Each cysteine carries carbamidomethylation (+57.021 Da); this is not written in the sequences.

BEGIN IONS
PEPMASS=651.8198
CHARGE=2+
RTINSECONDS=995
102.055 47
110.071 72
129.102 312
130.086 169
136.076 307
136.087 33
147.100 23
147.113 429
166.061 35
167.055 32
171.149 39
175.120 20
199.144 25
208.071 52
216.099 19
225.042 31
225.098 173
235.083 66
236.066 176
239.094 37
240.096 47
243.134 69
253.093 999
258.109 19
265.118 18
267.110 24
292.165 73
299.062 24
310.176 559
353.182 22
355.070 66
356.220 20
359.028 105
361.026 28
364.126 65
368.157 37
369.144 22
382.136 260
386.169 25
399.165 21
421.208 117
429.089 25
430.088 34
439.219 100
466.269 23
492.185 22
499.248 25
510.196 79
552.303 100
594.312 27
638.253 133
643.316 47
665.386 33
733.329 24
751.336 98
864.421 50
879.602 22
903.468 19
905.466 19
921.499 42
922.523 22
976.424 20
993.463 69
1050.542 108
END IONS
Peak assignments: 147.113 (y1), 310.176 (y2), 439.219 (y3), 552.303 (y4), 665.386 (y5), 921.499 (y7), 1050.542 (y8), 594.312 (y9^2), 253.093 (b2), 382.136 (b3), 510.196 (b4), 638.253 (b5), 751.336 (b6), 864.421 (b7), 993.463 (b8), 129.102 (y1-H2O), 130.086 (y1-NH3), 292.165 (y2-H2O), 421.208 (y3-H2O), 235.083 (b2-H2O), 364.126 (b3-H2O), 492.185 (b4-H2O), 733.329 (b6-H2O), 225.098 (a2), 240.096 (int. EQ-H2O), 243.134 (int. LE), 258.109 (int. EQ), 267.110 (int. HE), 356.220 (int. ILE), 368.157 (int. EQQ-H2O), 386.169 (int. EQQ), 499.248 (int. EQQI), 102.055 (immonium E), 110.071 (immonium H), 136.076 (immonium Y)
Suggested sequence: DHEQQILEYK
Conf.: confident, 99%
Mods: none
Formula: C57H87N15O20
Calculated mass: 1301.6252 Da
Mass error: -0.1 ppm
Bond coverage: 9 of 9
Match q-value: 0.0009
From protein: Lamin-B3 (lmnb3.L, P10999)
Protein positions: 250-259
Species: Xenopus laevis
Measured neutral mass: 1301.625 Da
Stretches of unproven order: none

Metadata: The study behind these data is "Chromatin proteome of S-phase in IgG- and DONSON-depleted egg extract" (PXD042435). Sample organism: Xenopus laevis. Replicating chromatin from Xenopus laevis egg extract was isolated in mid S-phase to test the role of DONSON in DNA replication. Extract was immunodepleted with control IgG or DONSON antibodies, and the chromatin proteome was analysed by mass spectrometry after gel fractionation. Peptides were generated by digestion with trypsin. The instrument in this experiment was Orbitrap Fusion Lumos.